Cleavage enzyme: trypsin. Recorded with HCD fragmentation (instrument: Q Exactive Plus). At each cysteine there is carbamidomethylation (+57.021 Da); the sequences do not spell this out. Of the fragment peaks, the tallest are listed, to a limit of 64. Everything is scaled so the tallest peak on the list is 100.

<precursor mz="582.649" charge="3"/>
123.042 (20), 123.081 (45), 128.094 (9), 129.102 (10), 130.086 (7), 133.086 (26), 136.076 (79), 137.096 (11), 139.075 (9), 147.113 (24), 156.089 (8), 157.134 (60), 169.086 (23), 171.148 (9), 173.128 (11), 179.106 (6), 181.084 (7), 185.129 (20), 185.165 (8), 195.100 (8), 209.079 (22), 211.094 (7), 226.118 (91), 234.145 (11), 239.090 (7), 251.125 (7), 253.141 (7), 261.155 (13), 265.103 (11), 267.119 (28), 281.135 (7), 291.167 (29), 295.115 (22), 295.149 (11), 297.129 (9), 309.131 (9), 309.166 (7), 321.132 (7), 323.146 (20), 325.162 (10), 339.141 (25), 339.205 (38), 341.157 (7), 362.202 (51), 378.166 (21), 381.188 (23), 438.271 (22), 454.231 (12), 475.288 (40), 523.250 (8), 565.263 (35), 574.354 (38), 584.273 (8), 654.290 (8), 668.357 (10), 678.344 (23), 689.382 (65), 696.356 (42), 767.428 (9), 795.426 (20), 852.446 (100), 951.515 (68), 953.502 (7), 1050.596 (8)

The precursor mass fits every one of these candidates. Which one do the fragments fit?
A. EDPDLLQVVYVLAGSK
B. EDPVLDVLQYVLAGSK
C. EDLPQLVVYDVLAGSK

C, EDLPQLVVYDVLAGSK. The b and y ions that match come to 6 for A, 6 for B and 11 for C.

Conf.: very strong, 99%
Peak assignments:
147.113 y1+
234.145 y2+
291.167 y3+
362.202 y4+
475.288 y5+
574.354 y6+
689.382 y7+
852.446 y8+
951.515 y9+
696.356 b6+
795.426 b7+
129.102 y1-H2O+
130.086 y1-NH3+
565.263 b5-H2O+
678.344 b6-H2O+
668.357 a6+
767.428 a7+
157.134 int. LA-CO
185.129 int. LA
226.118 int. PQ
339.205 int. LPQ
378.166 int. VYD
438.271 int. PQLV
454.231 int. DLPQ
136.076 imm. Y